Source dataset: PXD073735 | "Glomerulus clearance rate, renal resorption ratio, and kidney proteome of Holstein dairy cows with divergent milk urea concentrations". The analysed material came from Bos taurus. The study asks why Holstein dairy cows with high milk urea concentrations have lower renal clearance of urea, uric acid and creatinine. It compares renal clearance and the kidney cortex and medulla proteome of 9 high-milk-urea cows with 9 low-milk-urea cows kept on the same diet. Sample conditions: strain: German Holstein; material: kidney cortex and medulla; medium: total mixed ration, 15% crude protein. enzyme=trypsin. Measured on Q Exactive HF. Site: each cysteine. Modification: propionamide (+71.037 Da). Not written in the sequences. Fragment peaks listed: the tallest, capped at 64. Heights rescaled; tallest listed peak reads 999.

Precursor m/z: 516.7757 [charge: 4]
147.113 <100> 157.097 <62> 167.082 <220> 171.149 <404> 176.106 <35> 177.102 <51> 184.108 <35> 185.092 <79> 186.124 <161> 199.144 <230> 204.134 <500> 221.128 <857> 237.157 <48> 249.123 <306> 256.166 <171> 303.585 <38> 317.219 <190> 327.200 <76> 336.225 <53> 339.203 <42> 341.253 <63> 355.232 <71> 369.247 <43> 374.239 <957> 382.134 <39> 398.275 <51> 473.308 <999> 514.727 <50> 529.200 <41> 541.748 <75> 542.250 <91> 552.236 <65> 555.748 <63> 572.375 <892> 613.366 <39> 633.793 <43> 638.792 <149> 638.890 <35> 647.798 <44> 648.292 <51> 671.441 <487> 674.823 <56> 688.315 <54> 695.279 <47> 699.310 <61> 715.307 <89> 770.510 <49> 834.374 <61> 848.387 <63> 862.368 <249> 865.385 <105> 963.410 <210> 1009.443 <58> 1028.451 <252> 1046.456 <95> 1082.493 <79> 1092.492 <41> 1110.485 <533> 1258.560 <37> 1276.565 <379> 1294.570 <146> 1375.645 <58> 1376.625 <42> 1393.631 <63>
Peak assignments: {"y(5)+": 473.308, "y(4)+": 374.239, "y(6)+": 572.375, "a(2)+": 221.128, "b(9)+": 1110.485, "y(2)+": 204.134, "y(7)+": 671.441, "VV-CO internal": 171.149, "b(11)-H2O+": 1276.565, "b(2)+": 249.123, "VV internal": 199.144, "PS-H2O internal": 167.082, "b(8)+": 963.410, "y(3)+": 317.219, "VVG internal": 256.166, "y(2)-H2O+": 186.124, "b(11)-H2O++": 638.792, "b(11)+": 1294.570, "y(1)+": 147.113, "PS internal": 185.092, "a(9)+": 1082.493, "VGLG internal": 327.200, "VVVG internal": 355.232, "b(9)++": 555.748, "b(12)+": 1393.631, "b(7)+": 848.387, "VG internal": 157.097, "b(12)-H2O+": 1375.645, "b(12)-H2O++": 688.315, "y(7)++": 336.225, "y(8)+": 770.510, "y(5)++": 237.157, "b(11)++": 647.798, "VVGL internal": 369.247, "HEDF internal": 529.200, "b(9)-H2O+": 1092.492, "HED internal": 382.134}
Call: TFYGLHEDFPSVVVVGLGK
Assignment confidence: high, 99%
PTMs: none
Elemental formula: C98H146N22O27
Theoretical neutral mass: 2063.0728 Da
Error: +0.4 ppm
Intensity explained: 82%
Bonds covered: 12 of 18
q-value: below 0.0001
Protein: Cytosol aminopeptidase (LAP3, P00727)
Species: Bos taurus
Neutral mass: 2063.074 Da